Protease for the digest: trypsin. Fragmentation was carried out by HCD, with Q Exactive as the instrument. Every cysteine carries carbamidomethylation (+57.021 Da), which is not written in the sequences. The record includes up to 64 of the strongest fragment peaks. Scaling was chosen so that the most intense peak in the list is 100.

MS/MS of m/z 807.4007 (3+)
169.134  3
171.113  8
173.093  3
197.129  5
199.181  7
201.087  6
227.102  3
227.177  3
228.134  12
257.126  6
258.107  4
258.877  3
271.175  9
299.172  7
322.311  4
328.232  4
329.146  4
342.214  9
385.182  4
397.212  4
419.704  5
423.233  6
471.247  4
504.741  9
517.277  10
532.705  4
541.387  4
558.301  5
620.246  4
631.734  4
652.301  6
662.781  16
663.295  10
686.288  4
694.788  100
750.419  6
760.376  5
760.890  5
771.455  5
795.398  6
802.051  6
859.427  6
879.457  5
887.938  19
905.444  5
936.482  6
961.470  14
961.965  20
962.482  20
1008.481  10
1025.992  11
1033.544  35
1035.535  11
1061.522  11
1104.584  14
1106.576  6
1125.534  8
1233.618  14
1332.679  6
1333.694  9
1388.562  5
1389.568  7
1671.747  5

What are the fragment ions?
  750.419 y6
  879.457 y7 +E
  936.482 y8 +G
  1033.544 y9 +P
  517.277 y9^2+
  1104.584 y10 +A
  1233.618 y11 +E
  1332.679 y12 +V
  795.398 y15^2+ +AGE
  859.427 y17^2+ +GA
  887.938 y18^2+ +G
  961.470 y19^2+ +F
  1025.992 y20^2+ +E
  1061.522 y21^2+ +A
  1125.534 y23^2+ +GA
  171.113 b2 +GL
  228.134 b3 +G
  299.172 b4 +A
  760.376 b9
  271.175 a4
  257.126 GGAA internal
  258.107 AGE internal
  329.146 GAAE internal
  961.965 y19^2+ isotope

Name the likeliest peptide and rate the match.
GLGAAEFGGAAGEVEAPGETFAQRK (almost certain, 99%)

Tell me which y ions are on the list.
y6, y7, y8, y9, y10, y11, y12, y15, y17, y18, y19, y20, y21 and y23.